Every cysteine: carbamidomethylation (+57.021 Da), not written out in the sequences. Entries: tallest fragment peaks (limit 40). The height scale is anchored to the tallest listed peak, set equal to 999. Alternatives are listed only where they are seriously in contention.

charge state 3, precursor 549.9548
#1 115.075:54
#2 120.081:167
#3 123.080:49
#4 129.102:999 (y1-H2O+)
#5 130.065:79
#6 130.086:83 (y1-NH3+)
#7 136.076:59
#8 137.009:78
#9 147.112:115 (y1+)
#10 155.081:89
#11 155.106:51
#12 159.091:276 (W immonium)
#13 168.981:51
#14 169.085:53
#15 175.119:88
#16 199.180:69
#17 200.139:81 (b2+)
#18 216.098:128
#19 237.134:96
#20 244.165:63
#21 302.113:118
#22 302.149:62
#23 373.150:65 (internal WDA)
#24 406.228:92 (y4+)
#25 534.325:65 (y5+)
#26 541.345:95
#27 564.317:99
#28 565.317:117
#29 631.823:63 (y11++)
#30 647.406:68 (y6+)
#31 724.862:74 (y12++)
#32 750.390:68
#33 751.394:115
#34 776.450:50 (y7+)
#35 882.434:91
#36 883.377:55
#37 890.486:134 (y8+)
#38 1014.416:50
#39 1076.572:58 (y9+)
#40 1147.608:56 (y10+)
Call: AKWDAWNELKGTTK (confidence 0.99)
Error: +0.6 ppm
Backbone bonds with an ion: 10 of 13
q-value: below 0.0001
Residues whose order the peaks leave open: A1-K2, G11-T13

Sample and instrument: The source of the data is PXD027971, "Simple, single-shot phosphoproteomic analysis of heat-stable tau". The study covers Macaca mulatta and Rattus norvegicus. Peptides were produced with trypsin as the protease. For these measurements the instrument was Q Exactive.